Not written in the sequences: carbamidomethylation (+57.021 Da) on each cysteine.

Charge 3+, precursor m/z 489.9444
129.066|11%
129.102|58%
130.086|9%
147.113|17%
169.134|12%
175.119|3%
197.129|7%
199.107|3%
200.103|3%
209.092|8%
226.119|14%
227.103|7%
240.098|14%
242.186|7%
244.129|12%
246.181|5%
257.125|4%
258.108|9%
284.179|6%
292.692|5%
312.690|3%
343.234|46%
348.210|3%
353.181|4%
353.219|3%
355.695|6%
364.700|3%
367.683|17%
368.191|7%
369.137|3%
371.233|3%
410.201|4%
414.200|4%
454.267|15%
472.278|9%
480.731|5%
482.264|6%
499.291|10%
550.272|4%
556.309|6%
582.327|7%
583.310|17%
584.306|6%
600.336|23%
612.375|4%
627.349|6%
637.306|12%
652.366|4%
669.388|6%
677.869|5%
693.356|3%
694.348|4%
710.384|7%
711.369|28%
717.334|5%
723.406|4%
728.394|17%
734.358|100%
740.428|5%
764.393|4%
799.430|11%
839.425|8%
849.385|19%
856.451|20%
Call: LKEQLGAQQEPVK
Estimated confidence: firm, 99%
Next best: -
Modifications: none
Elemental formula: C64H110N18O21
Share of listed intensity explained: 63%
Backbone bonds with an ion: 12 of 12
Source protein: CASP8 and FADD-like apoptosis regulator (CFLAR, O15519)
Position in protein: 213-225
Taxon: Homo sapiens
Assignments:
y1 147.113
y2 246.181
y3 343.234
y4 472.278
y5 600.336
y6 728.394
y6++ 364.700
y7 799.430
y8 856.451
y12++ 677.869
b2 242.186
b3 371.233
b4 499.291
b5 612.375
b6 669.388
b7 740.428
y1-H2O 129.102
y1-NH3 130.086
y4-H2O 454.267
y5-H2O 582.327
y5-NH3 583.310
y6-H2O 710.384
y6-NH3 711.369
y6-H2O++ 355.695
y8-NH3 839.425
b3-H2O 353.219
b4-NH3 482.264
b6-NH3 652.366
b7-NH3 723.406
internal-GA 129.066
internal-PV-CO 169.134
internal-PV 197.129
internal-EP-CO 199.107
internal-AQ 200.103
internal-EP-H2O 209.092
internal-EP 227.103
internal-EQ-H2O 240.098
internal-QQ 257.125
internal-EQ 258.108

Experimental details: The sample derives from Homo sapiens. The proteins had been digested by trypsin. MS2 fragmentation method: HCD.